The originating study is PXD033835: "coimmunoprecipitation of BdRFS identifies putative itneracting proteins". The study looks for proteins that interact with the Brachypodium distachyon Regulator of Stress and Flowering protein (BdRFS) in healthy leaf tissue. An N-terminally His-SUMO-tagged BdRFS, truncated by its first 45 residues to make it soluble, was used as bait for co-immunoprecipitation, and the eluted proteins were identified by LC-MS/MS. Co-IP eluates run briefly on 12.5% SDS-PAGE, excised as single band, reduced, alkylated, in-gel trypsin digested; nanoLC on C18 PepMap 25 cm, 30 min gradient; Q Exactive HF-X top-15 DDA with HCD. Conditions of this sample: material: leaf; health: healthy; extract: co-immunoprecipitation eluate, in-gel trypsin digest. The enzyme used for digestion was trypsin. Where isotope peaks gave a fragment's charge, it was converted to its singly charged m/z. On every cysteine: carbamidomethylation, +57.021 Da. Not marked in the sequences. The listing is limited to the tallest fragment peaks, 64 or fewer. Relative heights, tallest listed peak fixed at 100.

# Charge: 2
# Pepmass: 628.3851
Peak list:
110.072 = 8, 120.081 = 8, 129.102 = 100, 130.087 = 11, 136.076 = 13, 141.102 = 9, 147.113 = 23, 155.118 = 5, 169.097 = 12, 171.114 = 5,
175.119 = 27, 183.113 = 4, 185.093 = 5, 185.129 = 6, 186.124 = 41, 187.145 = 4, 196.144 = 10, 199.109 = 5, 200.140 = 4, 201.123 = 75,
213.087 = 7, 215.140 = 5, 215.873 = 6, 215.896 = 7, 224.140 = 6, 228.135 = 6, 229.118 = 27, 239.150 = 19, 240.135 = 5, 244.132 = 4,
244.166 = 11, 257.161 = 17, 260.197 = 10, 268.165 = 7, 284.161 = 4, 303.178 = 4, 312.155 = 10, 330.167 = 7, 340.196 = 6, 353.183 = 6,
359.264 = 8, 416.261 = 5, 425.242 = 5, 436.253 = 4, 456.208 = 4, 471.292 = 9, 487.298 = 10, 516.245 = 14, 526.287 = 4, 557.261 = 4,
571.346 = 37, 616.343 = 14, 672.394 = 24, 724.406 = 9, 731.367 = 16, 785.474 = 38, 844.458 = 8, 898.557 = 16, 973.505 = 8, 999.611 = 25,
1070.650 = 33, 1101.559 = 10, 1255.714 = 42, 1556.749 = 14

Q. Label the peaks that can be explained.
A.
129.102 → y_1-H2O
186.124 → b_2
785.474 → y_7
571.346 → y_5
1070.650 → y_10
999.611 → y_9
672.394 → y_6
147.113 → y_1
239.150 → b_3-H2O
257.161 → b_3
898.557 → y_8
169.097 → b_2-NH3
130.087 → y_1-NH3
260.197 → y_2
312.155 → int. PDV
471.292 → b_5
359.264 → y_3
340.196 → b_4-H2O
425.242 → int. PDVL
240.135 → b_3-NH3

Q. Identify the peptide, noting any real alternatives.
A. GKATLLTPDVLK [very high]

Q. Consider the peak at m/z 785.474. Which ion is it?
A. The ion observed at m/z 785.474 is y_7. It represents the last 7 residues (LTPDVLK), charge 1+.

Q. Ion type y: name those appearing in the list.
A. y1, y2, y3, y5, y6, y7, y8, y9 and y10.